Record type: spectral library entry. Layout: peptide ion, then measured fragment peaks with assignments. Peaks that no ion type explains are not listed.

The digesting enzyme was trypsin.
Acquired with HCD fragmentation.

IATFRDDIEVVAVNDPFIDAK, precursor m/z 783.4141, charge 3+
120.081 = 35 = F immonium; 129.103 = 27 = y1-H2O; 130.086 = 20 = y1-NH3; 143.118 = 17 = int VA-CO; 147.113 = 22 = y1; 157.134 = 13 = a2
171.113 = 14 = int VA; 185.129 = 12 = b2; 217.135 = 8 = int PF-CO; 218.150 = 21 = y2; 245.130 = 13 = int PF; 333.178 = 17 = y3
446.263 = 12 = y4; 473.240 = 27 = int DPFI; 531.272 = 19 = b9^2; 690.384 = 70 = y6; 805.411 = 12 = y7; 819.402 = 21 = b7
919.457 = 24 = y8; 932.483 = 16 = b8; 1018.530 = 19 = y9; 1061.529 = 100 = b9; 1089.571 = 28 = y10; 1132.598 = 11 = a10
1160.598 = 58 = b10; 1330.709 = 15 = b12
Estimated probability: 90%

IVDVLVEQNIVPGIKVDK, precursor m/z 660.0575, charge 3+
129.102 = 17 = y1-H2O; 147.113 = 11 = y1; 155.082 = 7 = int PG; 185.165 = 70 = a2; 187.108 = 9 = int VD-CO; 213.160 = 29 = b2
215.103 = 22 = int VD; 258.110 = 7 = int EQ; 262.141 = 7 = y2; 268.167 = 8 = int PGI; 314.172 = 8 = int VDV; 328.187 = 57 = b3
361.210 = 6 = y3; 378.736 = 10 = y7^2; 396.262 = 11 = int PGIK; 427.255 = 21 = b4; 489.307 = 12 = y4; 495.328 = 14 = int PGIKV
540.342 = 8 = b5; 610.356 = 13 = int PGIKVD; 756.464 = 100 = y7; 855.534 = 24 = y8; 1082.654 = 8 = y10; 1339.757 = 8 = y12
Estimated probability: 99%